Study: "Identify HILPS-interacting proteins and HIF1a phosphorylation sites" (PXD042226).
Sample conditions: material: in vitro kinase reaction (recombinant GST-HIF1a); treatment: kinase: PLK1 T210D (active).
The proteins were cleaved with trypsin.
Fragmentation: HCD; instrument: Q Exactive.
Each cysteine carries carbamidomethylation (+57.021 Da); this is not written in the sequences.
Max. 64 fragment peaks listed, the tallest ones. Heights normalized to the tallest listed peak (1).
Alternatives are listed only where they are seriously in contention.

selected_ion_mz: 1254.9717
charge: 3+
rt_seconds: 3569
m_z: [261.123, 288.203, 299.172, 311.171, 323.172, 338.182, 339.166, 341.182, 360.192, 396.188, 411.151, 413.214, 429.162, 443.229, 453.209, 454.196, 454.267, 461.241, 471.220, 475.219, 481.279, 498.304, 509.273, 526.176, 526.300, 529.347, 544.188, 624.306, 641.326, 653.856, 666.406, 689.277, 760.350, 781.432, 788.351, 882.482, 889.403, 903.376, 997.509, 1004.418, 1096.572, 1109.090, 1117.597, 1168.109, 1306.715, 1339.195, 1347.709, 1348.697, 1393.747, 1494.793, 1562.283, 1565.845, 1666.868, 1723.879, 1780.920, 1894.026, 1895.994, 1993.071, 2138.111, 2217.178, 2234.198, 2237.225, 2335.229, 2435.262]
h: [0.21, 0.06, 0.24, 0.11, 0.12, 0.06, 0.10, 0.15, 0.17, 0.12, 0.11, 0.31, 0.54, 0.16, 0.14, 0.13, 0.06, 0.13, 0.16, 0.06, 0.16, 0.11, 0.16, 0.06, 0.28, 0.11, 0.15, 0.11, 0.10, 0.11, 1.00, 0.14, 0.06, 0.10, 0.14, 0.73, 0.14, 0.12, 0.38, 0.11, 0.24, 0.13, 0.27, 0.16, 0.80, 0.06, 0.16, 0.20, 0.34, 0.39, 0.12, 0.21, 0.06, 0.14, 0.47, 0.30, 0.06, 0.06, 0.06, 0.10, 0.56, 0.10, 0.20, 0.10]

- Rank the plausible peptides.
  {"GIQNIDPESDPYVTPGSVLGGTATSPIVDTDHQLLR": "99%"}

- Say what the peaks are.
  y(2) (288.203), y(4) (529.347), y(5) (666.406), y(6) (781.432), y(7) (882.482), y(8) (997.509), y(9) (1096.572), y(11) (1306.715), y(11)++ (653.856), y(12) (1393.747), y(13) (1494.793), y(14) (1565.845), y(15) (1666.868), y(17) (1780.920), y(19) (1993.071), y(22) (2234.198), y(22)++ (1117.597), y(23) (2335.229), y(23)++ (1168.109), y(26)++ (1347.709), b(3) (299.172), b(4) (413.214), b(5) (526.300), b(6) (641.326), y(22)-NH3++ (1109.090), y(26)-NH3++ (1339.195), b(4)-NH3 (396.188), b(5)-NH3 (509.273), b(6)-NH3 (624.306), a(5) (498.304), PY internal (261.123), PGSV internal (341.182), PYV internal (360.192), DPES internal (429.162), PGSVL internal (454.267), PYVT internal (461.241), QNID internal (471.220), DPYV internal (475.219), PESDPY internal (689.277)

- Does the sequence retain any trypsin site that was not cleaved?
  The peptide contains none.